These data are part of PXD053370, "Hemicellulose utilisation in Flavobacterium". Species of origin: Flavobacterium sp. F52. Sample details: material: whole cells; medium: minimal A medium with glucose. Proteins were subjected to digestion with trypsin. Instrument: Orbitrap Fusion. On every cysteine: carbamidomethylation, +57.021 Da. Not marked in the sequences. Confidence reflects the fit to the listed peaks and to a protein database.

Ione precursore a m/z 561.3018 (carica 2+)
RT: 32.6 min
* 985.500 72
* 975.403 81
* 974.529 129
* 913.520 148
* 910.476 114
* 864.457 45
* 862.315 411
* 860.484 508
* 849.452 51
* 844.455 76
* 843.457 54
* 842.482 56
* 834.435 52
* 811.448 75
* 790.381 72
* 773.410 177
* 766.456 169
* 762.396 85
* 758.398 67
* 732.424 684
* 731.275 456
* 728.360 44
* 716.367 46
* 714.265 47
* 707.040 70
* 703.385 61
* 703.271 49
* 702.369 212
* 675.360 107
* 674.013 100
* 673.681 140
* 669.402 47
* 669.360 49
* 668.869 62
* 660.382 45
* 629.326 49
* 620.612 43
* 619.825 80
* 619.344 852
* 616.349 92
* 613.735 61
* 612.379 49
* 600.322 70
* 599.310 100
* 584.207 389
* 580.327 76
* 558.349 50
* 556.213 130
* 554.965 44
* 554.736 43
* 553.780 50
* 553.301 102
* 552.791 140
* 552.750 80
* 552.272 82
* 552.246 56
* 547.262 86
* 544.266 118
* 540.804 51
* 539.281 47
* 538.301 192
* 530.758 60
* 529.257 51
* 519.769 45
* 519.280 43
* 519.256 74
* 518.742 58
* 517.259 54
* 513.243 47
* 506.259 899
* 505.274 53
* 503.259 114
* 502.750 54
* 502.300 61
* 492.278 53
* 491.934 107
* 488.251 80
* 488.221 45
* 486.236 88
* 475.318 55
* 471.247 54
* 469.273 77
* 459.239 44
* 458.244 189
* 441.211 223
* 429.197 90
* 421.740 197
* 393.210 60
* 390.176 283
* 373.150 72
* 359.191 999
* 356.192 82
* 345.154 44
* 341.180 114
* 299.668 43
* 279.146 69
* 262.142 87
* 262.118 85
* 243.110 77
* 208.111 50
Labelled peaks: 262.142 [y2 +DK] | 359.191 [y3 +P] | 506.259 [y4 +F] | 619.344 [y5 +I] | 732.424 [y6 +I] | 974.529 [y8 +NQ] | 262.118 [b2 +FN] | 390.176 [b3 +Q] | 503.259 [b4 +I] | 616.349 [b5 +I] | 341.180 [y3-H2O] | 488.251 [y4-H2O] | 842.482 [y7-H2O] | 843.457 [y7-NH3] | 421.740 [y7-H2O^2] | 373.150 [b3-NH3] | 486.236 [b4-NH3] | 599.310 [b5-NH3] | 552.791 [parent-NH3^2] | 243.110 [internal-NQ] | 356.192 [internal-NQI] | 469.273 [internal-NQII] | 502.300 [internal-QIIF]
Top candidate: FNQIIFPDK
Est. probability: 99%
Other possibilities: none in contention
Error: -2.4 ppm; Bonds covered: 7 of 8; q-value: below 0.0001; Order taken from the database: D8-K9